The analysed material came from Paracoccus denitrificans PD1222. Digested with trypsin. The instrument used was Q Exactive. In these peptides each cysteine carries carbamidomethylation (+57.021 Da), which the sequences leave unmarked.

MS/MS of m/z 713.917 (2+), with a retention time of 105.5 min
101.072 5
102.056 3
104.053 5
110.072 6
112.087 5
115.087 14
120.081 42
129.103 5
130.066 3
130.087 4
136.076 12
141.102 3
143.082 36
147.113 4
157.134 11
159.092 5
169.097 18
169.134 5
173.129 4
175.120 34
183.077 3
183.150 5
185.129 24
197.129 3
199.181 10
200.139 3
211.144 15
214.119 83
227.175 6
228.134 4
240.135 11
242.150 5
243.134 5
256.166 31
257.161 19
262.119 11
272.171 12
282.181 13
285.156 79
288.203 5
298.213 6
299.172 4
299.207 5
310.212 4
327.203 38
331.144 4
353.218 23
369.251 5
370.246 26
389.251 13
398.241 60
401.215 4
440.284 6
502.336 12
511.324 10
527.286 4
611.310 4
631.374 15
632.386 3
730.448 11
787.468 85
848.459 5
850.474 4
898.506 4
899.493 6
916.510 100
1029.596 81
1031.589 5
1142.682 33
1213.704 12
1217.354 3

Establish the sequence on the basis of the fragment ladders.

Precursor record: m/z 713.917 | charge 2+ | neutral mass 1425.819 Da.

y-ion ladder, read starting at the C-terminus, from H2O plus a proton (19.018):
y1 175.120: +156.102 = R
y2 288.203: +113.083 = L/I
y3 389.251: +101.048 = T
y4 502.336: +113.085 = L/I
y5 631.374: +129.038 = E
y6 730.448: +99.074 = V
y7 787.468: +57.020 = G
y8 916.510: +129.042 = E
y9 1029.596: +113.086 = L/I
y10 1142.682: +113.086 = L/I
Whole peptide (MH+) minus the last y ion: 284.14 = a gap that fits F + H, or Q + R (order open)

The b series is read from the N-terminus and starts from a proton (1.007):
b2 143.082: +142.075 = tentatively A + A
b3 214.119: +71.037 = A
b4 285.156: +71.037 = A
b5 398.241: +113.085 = L/I
b6 511.324: +113.083 = L/I

That gives {142.075}AALLEGVELTLR; these steps do not settle the rest. Read L as L or I.

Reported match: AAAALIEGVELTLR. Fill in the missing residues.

AA weighs 142.074, for the gap of 142.075.
The whole peptide comes to 1425.819 Da, against 1425.819 measured.

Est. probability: 0.99
Peak identities:
* 916.510 = y8
* 787.468 = y7
* 214.119 = b3
* 1029.596 = y9
* 285.156 = b4
* 398.241 = b5
* 327.203 = int. AAAL
* 143.082 = b2
* 175.120 = y1
* 1142.682 = y10
* 256.166 = int. AAL
* 370.246 = a5
* 185.129 = int. AL
* 257.161 = a4
* 631.374 = y5
* 115.087 = a2
* 389.251 = y3
* 502.336 = y4
* 157.134 = int. AL-CO
* 730.448 = y6
* 199.181 = int. LI-CO
* 511.324 = b6
* 227.175 = int. LI
* 899.493 = y8-NH3
* 298.213 = int. ALI
* 369.251 = int. AALI
* 288.203 = y2
* 112.087 = Imm-R-NH3
* 243.134 = int. IE
* 898.506 = y8-H2O
* 102.056 = Imm-E